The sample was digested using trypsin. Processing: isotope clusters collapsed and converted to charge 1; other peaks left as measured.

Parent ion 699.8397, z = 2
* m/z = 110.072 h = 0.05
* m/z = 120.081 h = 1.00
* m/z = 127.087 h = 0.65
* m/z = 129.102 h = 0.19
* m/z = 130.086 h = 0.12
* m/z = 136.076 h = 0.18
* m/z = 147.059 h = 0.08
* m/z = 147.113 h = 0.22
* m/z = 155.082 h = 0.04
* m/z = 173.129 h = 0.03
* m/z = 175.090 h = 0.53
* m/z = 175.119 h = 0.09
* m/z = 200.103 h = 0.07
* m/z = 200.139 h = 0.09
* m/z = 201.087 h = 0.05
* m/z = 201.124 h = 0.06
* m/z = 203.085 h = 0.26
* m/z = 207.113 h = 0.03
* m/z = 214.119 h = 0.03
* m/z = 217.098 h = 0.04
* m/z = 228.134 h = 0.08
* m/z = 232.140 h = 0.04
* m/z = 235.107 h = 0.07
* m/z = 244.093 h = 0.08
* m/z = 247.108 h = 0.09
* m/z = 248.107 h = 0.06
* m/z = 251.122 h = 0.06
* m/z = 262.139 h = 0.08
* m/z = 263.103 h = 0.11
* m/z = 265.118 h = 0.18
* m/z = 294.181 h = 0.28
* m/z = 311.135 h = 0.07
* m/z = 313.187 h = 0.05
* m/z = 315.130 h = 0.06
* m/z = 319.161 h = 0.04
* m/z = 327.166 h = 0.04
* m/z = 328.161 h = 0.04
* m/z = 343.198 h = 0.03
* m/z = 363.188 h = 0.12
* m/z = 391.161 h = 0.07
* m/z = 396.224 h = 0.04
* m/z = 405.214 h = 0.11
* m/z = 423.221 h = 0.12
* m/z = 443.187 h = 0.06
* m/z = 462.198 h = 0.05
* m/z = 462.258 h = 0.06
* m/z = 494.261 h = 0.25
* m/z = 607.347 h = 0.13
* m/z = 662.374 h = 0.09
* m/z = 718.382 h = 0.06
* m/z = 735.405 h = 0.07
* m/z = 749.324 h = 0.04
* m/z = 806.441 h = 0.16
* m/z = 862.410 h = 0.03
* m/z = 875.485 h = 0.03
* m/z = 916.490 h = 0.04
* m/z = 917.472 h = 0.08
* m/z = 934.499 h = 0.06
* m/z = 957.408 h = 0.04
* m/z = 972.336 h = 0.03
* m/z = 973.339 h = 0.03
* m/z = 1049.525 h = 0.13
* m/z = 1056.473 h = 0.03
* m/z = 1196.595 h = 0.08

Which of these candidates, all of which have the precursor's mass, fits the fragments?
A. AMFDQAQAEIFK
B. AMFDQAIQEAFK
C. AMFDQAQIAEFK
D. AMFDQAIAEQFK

C; AMFDQAQIAEFK. Count of matched b and y ions: 9 for A, 9 for B, 11 for C and 8 for D.

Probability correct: 0.99
Fragment annotation: imm F = 120.081 | y1-H2O = 129.102 | y1-NH3 = 130.086 | y1 = 147.113 | a2 = 175.090 | internal-QA = 200.103 | internal-AE = 201.087 | b2 = 203.085 | internal-FD-CO = 235.107 | internal-DQ = 244.093 | internal-FD = 263.103 | y2 = 294.181 | internal-AQI = 313.187 | internal-DQA = 315.130 | internal-QAQ = 328.161 | internal-FDQ = 391.161 | y3-H2O = 405.214 | y3 = 423.221 | internal-DQAQ = 443.187 | internal-FDQA = 462.198 | y4 = 494.261 | y5 = 607.347 | y6-NH3 = 718.382 | y6 = 735.405 | y7 = 806.441 | y8-H2O = 916.490 | y8-NH3 = 917.472 | y8 = 934.499 | y9 = 1049.525 | y10 = 1196.595